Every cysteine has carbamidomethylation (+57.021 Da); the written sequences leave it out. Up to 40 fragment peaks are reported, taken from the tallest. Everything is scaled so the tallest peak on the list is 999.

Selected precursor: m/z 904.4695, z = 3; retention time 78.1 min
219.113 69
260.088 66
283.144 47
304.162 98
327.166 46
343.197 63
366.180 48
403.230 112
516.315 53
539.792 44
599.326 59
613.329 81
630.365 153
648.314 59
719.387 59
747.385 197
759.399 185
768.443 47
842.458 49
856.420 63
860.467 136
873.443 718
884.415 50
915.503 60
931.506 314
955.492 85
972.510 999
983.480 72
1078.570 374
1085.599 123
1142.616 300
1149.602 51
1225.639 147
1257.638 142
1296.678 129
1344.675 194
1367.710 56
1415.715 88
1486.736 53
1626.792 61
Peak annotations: y8 972.510, y7 873.443, b9 1078.570, b8 931.506, y10 1142.616, b6 747.385, y12 1344.675, y6 759.399, b10 1225.639, y11 1257.638, b7 860.467, b11 1296.678, y9 1085.599, y3 403.230, y2 304.162, y13 1415.715, y8-NH3 955.492, b10++ 613.329, int(AF) 219.113, int(SDG) 260.088, y7-NH3 856.420, b15 1626.792, b5 648.314, a6 719.387, b12 1367.710, y14 1486.736, y4 516.315, b7-H2O 842.458, int(AFF) 366.180, a2 283.144, b9++ 539.792
Call: YFISHVLAFFAASDGIVNENLVER (very high, 99%)
Formula: C126H187N31O36 | Theoretical neutral mass: 2710.3755 Da | Error: +4.1 ppm | Matched intensity: 90% | Cleavages seen: 17 of 23 | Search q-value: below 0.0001 | Protein match: Ribonucleoside-diphosphate reductase subunit M2 (RRM2, P31350) | Location: 125-148 | Species: Homo sapiens | Neutral mass: 2710.387 Da | Residues the ladder does not order: Y1-H5, E19-N20, E23-R24

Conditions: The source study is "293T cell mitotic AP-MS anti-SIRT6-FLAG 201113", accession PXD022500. Sample from Homo sapiens. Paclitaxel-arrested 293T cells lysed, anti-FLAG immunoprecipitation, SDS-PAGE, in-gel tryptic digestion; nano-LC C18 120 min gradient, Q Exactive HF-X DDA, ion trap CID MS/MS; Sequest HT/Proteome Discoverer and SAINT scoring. Recorded for this sample: strain: HEK293T; material: cells; treatment: paclitaxel (mitotic arrest); time: mitosis; medium: DMEM with 10% fetal bovine serum; extract: anti-FLAG immunoprecipitation, in-gel digest. Proteins were digested with trypsin. Tandem mass spectra were obtained by HCD.